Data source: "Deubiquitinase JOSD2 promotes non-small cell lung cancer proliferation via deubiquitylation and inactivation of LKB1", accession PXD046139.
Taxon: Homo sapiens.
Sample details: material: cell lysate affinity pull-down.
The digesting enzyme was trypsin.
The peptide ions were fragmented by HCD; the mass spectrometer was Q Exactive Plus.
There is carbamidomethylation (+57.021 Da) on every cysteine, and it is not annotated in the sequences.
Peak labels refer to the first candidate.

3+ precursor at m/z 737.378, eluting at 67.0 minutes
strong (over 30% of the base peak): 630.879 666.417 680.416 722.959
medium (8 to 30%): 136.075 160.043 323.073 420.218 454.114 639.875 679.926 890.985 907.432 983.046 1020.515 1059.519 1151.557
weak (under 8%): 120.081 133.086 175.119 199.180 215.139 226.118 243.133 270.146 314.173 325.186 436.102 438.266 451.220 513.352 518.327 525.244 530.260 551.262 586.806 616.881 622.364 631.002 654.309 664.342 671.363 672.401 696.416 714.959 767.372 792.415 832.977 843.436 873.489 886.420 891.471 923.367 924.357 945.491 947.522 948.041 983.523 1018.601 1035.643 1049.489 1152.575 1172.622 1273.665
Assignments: y1 (175.12) | y5 (671.36) | y9 (1059.52) | y9^2 (530.26) | y10 (1172.62) | y10^2 (586.81) | y11 (1273.67) | y13^2 (767.37) | b4 (451.22) | y3-NH3 (420.22) | b3-H2O (270.15) | b9-H2O (1020.52) | Imm-Y (136.08)
Sequence: SSLYLLMETLN(deam)ATTPHYVR
Conf.: about even
Neutral mass: 2209.112 Da